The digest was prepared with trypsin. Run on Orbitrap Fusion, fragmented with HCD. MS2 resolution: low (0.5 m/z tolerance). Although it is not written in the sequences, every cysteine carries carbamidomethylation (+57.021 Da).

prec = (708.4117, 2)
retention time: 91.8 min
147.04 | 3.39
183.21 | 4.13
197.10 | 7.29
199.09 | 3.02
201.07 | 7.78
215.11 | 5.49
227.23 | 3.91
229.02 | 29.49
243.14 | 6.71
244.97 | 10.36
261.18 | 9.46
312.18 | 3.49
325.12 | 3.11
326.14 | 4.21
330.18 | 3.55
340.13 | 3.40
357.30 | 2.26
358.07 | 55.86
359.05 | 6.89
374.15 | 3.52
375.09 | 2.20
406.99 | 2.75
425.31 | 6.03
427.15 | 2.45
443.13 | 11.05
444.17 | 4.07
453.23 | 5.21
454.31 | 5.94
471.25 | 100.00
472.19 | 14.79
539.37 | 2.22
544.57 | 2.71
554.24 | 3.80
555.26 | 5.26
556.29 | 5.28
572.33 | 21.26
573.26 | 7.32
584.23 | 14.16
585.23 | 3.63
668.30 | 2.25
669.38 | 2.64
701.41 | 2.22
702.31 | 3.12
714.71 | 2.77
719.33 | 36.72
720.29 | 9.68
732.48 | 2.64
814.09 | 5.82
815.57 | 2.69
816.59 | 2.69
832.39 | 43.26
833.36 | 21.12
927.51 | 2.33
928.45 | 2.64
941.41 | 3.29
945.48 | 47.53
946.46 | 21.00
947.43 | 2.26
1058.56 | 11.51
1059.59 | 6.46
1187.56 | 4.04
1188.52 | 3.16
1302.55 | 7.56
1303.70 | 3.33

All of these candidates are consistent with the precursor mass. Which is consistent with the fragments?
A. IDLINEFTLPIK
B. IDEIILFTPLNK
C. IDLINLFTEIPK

B, peptide IDEIILFTPLNK. Matching b and y ions: 7 for A, 14 for B and 6 for C.

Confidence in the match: 0.99
Peak annotations: y(4) = 471.25, b(3) = 358.07, y(8) = 945.48, y(7) = 832.39, y(6) = 719.33, b(2) = 229.02, y(5) = 572.33, y(7) isotope = 833.36, y(8) isotope = 946.46, y(4) isotope = 472.19, b(5) = 584.23, y(9) = 1058.56, a(4) = 443.13, y(6) isotope = 720.29, y(2) = 261.18, a(2) = 201.07, y(11) = 1302.55, y(5) isotope = 573.26, b(3) isotope = 359.05, y(2)-H2O = 243.14, y(9) isotope = 1059.59, a(5) = 556.29, y(5)-NH3 = 555.26, y(10) = 1187.56, y(5)-H2O = 554.24, b(5) isotope = 585.23, a(3) = 330.18, y(3) = 374.15, b(3)-H2O = 340.13, y(1) = 147.04, y(11) isotope = 1303.70, y(10) isotope = 1188.52, y(6)-NH3 = 702.31, a(6) = 669.38, y(6)-H2O = 701.41